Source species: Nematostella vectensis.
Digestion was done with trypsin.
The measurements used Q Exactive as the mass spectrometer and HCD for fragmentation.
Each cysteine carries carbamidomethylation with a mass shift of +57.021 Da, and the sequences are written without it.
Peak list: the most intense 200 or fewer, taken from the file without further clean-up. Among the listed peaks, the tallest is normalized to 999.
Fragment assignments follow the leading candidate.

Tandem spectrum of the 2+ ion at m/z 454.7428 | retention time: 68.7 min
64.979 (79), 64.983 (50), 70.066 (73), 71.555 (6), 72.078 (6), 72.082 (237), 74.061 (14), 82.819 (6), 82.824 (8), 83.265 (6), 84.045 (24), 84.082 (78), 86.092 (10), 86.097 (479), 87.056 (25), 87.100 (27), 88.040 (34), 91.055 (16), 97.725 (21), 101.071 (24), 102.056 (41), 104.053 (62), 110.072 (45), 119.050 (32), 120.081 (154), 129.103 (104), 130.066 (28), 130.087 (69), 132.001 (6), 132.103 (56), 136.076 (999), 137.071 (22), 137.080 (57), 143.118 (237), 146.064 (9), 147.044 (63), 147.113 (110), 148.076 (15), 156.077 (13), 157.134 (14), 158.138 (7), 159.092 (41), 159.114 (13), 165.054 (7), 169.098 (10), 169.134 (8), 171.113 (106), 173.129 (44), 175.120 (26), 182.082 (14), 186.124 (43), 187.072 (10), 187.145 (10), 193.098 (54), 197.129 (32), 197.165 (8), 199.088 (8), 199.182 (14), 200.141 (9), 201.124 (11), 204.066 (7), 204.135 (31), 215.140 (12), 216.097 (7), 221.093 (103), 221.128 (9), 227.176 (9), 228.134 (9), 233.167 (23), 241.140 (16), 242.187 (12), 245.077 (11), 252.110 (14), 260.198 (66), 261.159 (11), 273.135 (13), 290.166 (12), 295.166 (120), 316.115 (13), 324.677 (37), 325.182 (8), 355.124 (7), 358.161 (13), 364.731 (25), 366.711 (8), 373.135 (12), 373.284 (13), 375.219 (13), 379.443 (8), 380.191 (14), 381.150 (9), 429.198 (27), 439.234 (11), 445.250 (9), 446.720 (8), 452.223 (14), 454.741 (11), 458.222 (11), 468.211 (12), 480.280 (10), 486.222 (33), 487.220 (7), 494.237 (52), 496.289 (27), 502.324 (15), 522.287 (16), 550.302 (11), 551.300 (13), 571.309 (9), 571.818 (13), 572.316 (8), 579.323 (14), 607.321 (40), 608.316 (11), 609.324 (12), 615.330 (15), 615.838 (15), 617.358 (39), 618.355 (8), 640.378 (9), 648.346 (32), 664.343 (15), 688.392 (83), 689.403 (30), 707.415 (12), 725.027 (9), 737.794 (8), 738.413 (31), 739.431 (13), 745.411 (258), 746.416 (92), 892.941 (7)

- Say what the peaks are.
  147.113 is y1 +K; 260.198 is y2 +L; 373.284 is y3 +L; 502.324 is y4 +E; 617.358 is y5 +D; 688.392 is y6 +A; 745.411 is y7 +G; 221.093 is b2 +YG; 129.103 is y1-H2O; 130.087 is y1-NH3; 242.187 is y2-H2O; 193.098 is a2; 454.741 is parent^2; 187.072 is int(AD); 199.182 is int(LL-CO); 227.176 is int(LL); 245.077 is int(DE); 316.115 is int(ADE); 358.161 is int(DEL); 373.135 is int(GADE); 429.198 is int(ADEL); 84.045 is Imm-E-H2O; 84.082 is Imm-K-NH3; 86.097 is Imm-L/I; 88.040 is Imm-D; 102.056 is Imm-E; 136.076 is Imm-Y; 87.100 is Imm-L/I isotope; 137.080 is Imm-Y isotope; 618.355 is y5 isotope; 746.416 is y7 isotope

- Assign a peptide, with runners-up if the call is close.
  YGADELLK (prob. 0.99)

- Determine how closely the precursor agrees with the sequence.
  Using the theoretical m/z of 454.7398, one obtains an error of +6.5 ppm.

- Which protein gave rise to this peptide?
  Arp2/3 complex 34 kDa subunit (NEMVEDRAFT_v1g241492, A7RY65), residues 66 to 73.